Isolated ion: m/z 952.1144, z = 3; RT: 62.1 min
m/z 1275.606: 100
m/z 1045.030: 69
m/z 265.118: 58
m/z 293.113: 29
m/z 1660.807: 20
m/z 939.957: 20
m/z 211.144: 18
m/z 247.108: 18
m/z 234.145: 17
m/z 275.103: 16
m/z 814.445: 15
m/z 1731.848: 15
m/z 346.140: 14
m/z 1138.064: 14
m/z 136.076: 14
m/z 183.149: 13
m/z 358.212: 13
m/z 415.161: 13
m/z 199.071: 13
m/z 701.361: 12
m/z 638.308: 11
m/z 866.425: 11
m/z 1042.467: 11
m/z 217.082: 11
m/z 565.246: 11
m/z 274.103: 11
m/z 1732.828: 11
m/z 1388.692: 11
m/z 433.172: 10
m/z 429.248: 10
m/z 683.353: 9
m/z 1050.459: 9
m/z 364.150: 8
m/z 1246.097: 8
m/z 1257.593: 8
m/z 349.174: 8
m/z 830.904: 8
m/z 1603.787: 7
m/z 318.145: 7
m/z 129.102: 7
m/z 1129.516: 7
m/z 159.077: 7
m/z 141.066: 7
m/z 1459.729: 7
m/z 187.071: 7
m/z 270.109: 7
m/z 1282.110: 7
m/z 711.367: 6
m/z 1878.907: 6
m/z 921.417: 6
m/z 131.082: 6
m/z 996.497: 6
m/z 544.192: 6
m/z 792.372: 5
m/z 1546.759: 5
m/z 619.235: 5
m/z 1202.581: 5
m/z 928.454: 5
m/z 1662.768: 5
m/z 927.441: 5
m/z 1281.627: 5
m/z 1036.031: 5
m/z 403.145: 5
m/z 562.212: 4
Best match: EYASEGEPLFAGGSAIPKEENLSEDSK
Conf.: 99%
Formula: C123H188N30O48 | Calculated monoisotopic mass: 2853.3192 Da | Bond coverage: 20 of 26 | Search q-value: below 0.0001 | Protein: Sex comb on midleg-like protein 2 (SCML2, Q9UQR0) | Position in protein: 519-545 | Species: Homo sapiens | Observed mass: 2853.321 Da | Residues the ladder does not order: E1-Y2, G6-E7, P17-K18, N21-L22, S23-E24, S26-K27
Fragment annotation: 1275.606 y11 | 1045.030 y20++ | 265.118 a2 | 293.113 b2 | 1660.807 y16 | 939.957 y18++ | 211.144 internal PL | 234.145 y2 | 275.103 b2-H2O | 1731.848 y17 | 346.140 b3-H2O | 1138.064 y22++ | 136.076 imm(Y) | 183.149 internal PL-CO | 358.212 internal PLF | 199.071 internal SE-H2O | 638.308 y11++ | 866.425 y17++ | 217.082 internal SE | 565.246 y5 | 274.103 internal SEG | 1388.692 y12 | 433.172 b4-H2O | 429.248 internal PLFA | 1050.459 y9 | 364.150 b3 | 1246.097 y24++ | 1257.593 y11-H2O | 349.174 y3 | 830.904 y16++ | 1603.787 y15 | 129.102 y1-H2O | 159.077 internal AS | 141.066 internal AS-H2O | 1459.729 y13 | 187.071 internal EG | 711.367 internal PKEENL | 1878.907 y18 | 921.417 y8 | 131.082 internal AS-CO | 996.497 y19++ | 792.372 y7 | 1546.759 y14 | 619.235 b6-H2O | 1202.581 y23++ | 1036.031 y20-H2O++ | 403.145 internal SEGE | 562.212 b5-H2O

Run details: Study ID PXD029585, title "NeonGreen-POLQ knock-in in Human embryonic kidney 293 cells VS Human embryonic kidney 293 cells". Sample species: Homo sapiens. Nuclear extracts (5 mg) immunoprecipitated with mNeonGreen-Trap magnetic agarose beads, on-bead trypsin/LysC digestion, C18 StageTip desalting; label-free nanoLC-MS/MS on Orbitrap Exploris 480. Peptides were generated by digestion with trypsin. The fragmentation method was HCD, and the measurements were made on Orbitrap Exploris 480.